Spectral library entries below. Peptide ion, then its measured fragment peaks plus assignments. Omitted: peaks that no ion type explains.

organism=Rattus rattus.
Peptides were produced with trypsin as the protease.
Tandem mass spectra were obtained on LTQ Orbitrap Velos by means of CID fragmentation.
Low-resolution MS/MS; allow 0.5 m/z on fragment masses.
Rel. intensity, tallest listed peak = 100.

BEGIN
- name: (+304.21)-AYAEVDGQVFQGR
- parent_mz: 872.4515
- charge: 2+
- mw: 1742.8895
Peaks
376.39|31 (b1)
511.37|7 (a2)
521.47|4 (b2-H2O)
539.31|14 (b2)
540.48|5 (b2+i)
606.37|3 (y5)
610.34|17 (b3)
739.58|30 (b4)
740.57|4 (b4+i)
774.60|6 (y7-NH3)
791.54|100 (y7)
792.58|34 (y7+i)
838.57|23 (b5)
839.50|5 (b5+i)
906.61|34 (y8)
907.69|9 (y8+i)
953.61|56 (b6)
954.71|17 (b6+i)
1005.57|26 (y9)
1134.83|16 (y10)
1135.68|5 (y10+i)
1138.77|4 (b8)
1205.73|15 (y11)
1206.74|10 (y11+i)
1237.74|5 (b9)
1368.80|15 (y12)
1369.84|10 (y12+i)
END
Estimated probability: 99%

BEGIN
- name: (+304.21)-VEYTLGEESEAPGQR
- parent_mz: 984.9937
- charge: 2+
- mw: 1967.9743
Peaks
376.47|10 (a1)
404.40|49 (b1)
405.40|9 (b1+i)
440.30|12 (y4-NH3)
457.35|46 (y4)
458.37|9 (y4+i)
528.31|56 (y5)
529.32|15 (y5+i)
533.34|55 (b2)
534.31|10 (b2+i)
668.28|12 (a3)
696.31|35 (b3)
744.25|47 (y7)
745.22|19 (y7+i)
779.27|29 (b4-H2O)
797.31|21 (b4)
873.21|46 (y8)
874.24|19 (y8+i)
910.33|24 (b5)
911.28|11 (b5+i)
1002.23|13 (y9)
1059.19|79 (y10)
1172.35|22 (y11)
1225.83|23 (b8)
1226.77|14 (b8+i)
1273.69|72 (y12)
1274.76|34 (y12+i)
1423.82|14 (b10-H2O)
1424.79|10 (b10-H2O+i)
1436.79|72 (y13)
1437.77|48 (y13+i)
1441.80|32 (b10)
1442.73|24 (b10+i)
1512.85|38 (b11)
1513.79|26 (b11+i)
1547.69|19 (y14-H2O)
1548.75|15 (y14-H2O+i)
1565.68|100 (y14)
1566.77|67 (y14+i)
END
Estimated probability: 99%

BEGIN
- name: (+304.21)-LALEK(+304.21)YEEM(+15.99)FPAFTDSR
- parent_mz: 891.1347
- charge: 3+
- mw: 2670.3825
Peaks
262.21|38 (y2)
418.36|31 (b1)
419.43|9 (b1+i)
478.20|7 (y4)
489.35|19 (b2)
602.54|15 (b3)
625.40|7 (y5)
728.37|16 (y15^3 or b7^2)
731.49|20 (b4)
793.41|100 (y7)
794.52|25 (y7+i)
1024.43|16 (b12^2)
1087.46|19 (y9)
1092.22|15 (y15^2)
1097.74|9 (b13^2)
1127.80|23 (y16^2)
1198.62|8 (y10-H2O)
1205.82|38 (b15^2)
1216.58|10 (y10)
1217.59|9 (y10+i)
END
Estimated probability: 99%

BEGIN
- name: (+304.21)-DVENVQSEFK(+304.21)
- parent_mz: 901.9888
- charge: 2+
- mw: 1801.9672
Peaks
420.41|100 (b1)
421.47|12 (b1+i)
451.34|31 (y1)
491.40|10 (a2)
519.36|43 (b2)
578.64|8 (y7^2)
598.43|32 (y2)
630.44|15 (b3-H2O)
648.41|72 (b3)
727.56|15 (y3)
762.62|51 (b4)
763.47|12 (b4+i)
814.58|60 (y4)
833.58|25 (a5)
861.66|58 (b5)
862.55|38 (b5+i)
924.65|13 (y5-H2O)
942.69|22 (y5)
943.82|11 (y5+i)
971.64|12 (b6-H2O)
989.53|44 (b6)
1041.72|17 (y6)
1076.69|13 (b7)
1077.86|10 (b7+i)
1137.83|8 (y7-H2O)
1155.74|12 (y7)
1187.60|18 (b8-H2O)
1188.60|10 (b8-H2O+i)
1205.60|28 (b8)
1206.78|9 (b8+i)
1284.72|22 (y8)
1352.78|36 (b9)
1353.88|14 (b9+i)
1383.88|52 (y9)
1384.74|13 (y9+i)
END
Estimated probability: 99%

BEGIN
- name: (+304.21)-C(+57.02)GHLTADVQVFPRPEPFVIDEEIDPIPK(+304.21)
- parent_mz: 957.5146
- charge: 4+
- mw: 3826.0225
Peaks
451.40|7 (y1)
548.39|90 (y2)
549.42|20 (y2+i)
580.04|6 (b8^2)
644.02|16 (b9^2)
693.56|23 (b10^2)
758.64|100 (y4)
759.62|30 (y4+i)
767.13|16 (b11^2)
862.21|13 (b20^3)
873.66|58 (y5)
874.63|28 (y5+i)
893.78|9 (b13^2)
985.98|25 (y23^3 or b23^3)
1006.90|12 (b15^2)
1056.44|23 (b25^3)
1057.09|18 (y25^3)
1094.13|61 (b26^3)
1128.79|9 (b17^2)
1178.38|41 (b18^2)
1226.83|6 (y8-H2O)
1234.93|36 (b19^2)
1356.95|6 (b21^2)
1421.41|9 (b22^2)
1535.49|29 (b24^2)
END
Estimated probability: 99%

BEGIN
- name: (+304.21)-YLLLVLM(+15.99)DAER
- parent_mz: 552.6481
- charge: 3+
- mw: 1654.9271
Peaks
175.15|10 (y1)
304.22|19 (y2)
375.49|34 (y6^2 or y3)
404.39|47 (b4^2)
425.26|19 (y7^2)
453.68|52 (b5^2)
468.41|8 (b1)
472.23|7 (y4-H2O)
481.68|12 (y8^2)
490.26|43 (y4)
491.16|7 (y4+i)
510.42|31 (b6^2)
581.35|26 (b2)
619.32|13 (y5-H2O)
637.28|100 (y5)
638.36|18 (y5+i)
641.32|13 (b8^2)
677.16|19 (b9^2)
694.48|75 (b3)
695.52|8 (b3+i)
732.45|18 (b10-H2O^2 or y6-H2O)
741.39|13 (b10^2)
750.40|89 (y6)
751.39|18 (y6+i)
807.57|67 (b4)
808.63|17 (b4+i)
831.44|12 (y7-H2O)
849.46|39 (y7)
850.51|16 (y7+i)
906.65|42 (b5)
907.71|11 (b5+i)
962.56|8 (y8)
1019.83|11 (b6)
END
Estimated probability: 99%